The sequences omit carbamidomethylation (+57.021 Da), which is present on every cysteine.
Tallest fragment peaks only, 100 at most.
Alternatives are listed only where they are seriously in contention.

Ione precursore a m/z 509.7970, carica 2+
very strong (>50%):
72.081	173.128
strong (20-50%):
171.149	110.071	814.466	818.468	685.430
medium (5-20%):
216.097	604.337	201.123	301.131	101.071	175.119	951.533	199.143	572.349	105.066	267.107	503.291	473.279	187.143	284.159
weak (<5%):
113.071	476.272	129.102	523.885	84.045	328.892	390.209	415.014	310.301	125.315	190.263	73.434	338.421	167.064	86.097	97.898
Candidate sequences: {"TVTLTISGAR": "99%"}
Precursor error: -2.4 ppm; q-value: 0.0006; Precursor neutral mass: 1017.579 Da; Order not fixed by the main ion series: T1-V2, T3-L4, S7-A9
Assigned peaks: 175.119 = y1+, 390.209 = y4+, 503.291 = y5+, 604.337 = y6+, 818.468 = y8+, 201.123 = b2+, 284.159 = b3-H2O+, 173.128 = a2+, 216.097 = SGA internal, 72.081 = V immonium, 86.097 = L/I immonium
Likely also present: VVSQYHELVVQAR (3+, m/z 509.95): 199.143 = b2+, 473.279 = y4+, 572.349 = y5+, 685.430 = y6+, 951.533 = y8+

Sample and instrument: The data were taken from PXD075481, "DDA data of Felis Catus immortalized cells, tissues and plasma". The analysed material came from Felis catus. Tissue homogenized in 8 M urea, reduced (TCEP), alkylated (iodoacetamide), trypsin digested, C18 cleaned; nanoLC DDA on Q Exactive HF, mostly 4 h gradients, three replicate runs per tissue. The sample: material: brain tissue; health: healthy. Cleavage enzyme: trypsin. Fragmentation: HCD; instrument: Q Exactive HF.